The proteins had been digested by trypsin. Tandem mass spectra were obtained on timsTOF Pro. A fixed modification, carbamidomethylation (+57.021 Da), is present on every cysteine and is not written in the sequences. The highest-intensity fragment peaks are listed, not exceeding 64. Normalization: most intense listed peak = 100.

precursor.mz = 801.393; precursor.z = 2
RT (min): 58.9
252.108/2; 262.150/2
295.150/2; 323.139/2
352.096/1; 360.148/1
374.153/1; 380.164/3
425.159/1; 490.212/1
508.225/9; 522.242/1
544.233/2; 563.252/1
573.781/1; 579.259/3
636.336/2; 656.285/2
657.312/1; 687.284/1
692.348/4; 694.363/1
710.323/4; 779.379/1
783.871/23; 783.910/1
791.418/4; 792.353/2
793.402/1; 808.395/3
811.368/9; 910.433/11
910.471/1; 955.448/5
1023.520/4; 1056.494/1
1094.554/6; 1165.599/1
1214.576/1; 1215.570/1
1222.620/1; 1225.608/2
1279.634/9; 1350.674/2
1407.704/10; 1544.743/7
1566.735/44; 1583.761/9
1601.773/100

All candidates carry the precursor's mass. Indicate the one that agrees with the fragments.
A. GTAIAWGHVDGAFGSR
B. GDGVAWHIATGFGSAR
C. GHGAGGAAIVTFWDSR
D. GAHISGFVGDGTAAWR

GHGAGGAAIVTFWDSR, choice C.

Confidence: near certain, 99%
Fragment ions: 252.108 (b3+), 262.150 (y2+), 295.150 (a4+), 323.139 (b4+), 360.148 (y3-NH3+), 380.164 (b5+), 490.212 (b7-H2O+), 508.225 (b7+), 563.252 (y4+), 579.259 (b8+), 692.348 (b9+), 710.323 (y5+), 791.418 (b10+), 811.368 (y6+), 910.433 (y7+), 1023.520 (y8+), 1094.554 (y9+), 1165.599 (y10+), 1222.620 (y11+), 1225.608 (b13+), 1279.634 (y12+), 1350.674 (y13+), 1407.704 (y14+), 1544.743 (y15+), 1601.773 (p+)